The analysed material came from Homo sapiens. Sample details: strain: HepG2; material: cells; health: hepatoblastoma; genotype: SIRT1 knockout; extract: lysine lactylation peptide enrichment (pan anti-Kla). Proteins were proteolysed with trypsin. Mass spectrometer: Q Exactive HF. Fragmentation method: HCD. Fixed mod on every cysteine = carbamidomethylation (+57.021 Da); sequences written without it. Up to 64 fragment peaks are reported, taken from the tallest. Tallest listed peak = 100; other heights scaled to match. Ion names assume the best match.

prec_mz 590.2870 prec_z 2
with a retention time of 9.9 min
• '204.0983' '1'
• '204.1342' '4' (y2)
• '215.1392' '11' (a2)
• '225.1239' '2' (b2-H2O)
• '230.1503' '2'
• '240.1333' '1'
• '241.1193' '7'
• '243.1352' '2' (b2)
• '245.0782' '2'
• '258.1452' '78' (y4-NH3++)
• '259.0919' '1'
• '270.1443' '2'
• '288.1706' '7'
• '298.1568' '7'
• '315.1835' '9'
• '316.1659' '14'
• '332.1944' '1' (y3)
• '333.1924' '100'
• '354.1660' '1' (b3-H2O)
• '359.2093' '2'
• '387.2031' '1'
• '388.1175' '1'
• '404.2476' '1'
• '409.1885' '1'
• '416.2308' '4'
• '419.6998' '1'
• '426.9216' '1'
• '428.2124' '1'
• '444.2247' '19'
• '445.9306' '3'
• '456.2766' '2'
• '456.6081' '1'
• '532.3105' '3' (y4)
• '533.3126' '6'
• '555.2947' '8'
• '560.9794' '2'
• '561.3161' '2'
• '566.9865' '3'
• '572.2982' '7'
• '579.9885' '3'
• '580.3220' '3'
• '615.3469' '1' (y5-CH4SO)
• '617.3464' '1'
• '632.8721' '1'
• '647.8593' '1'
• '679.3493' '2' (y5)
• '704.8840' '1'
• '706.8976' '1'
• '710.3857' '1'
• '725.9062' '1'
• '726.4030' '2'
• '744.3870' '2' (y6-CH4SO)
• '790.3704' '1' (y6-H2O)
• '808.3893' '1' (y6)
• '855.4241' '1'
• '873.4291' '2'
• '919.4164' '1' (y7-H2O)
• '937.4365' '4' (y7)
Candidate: EIEEM[Oxidation]K[Lactyl]QGK - leaning
Measured neutral mass: 1178.559 Da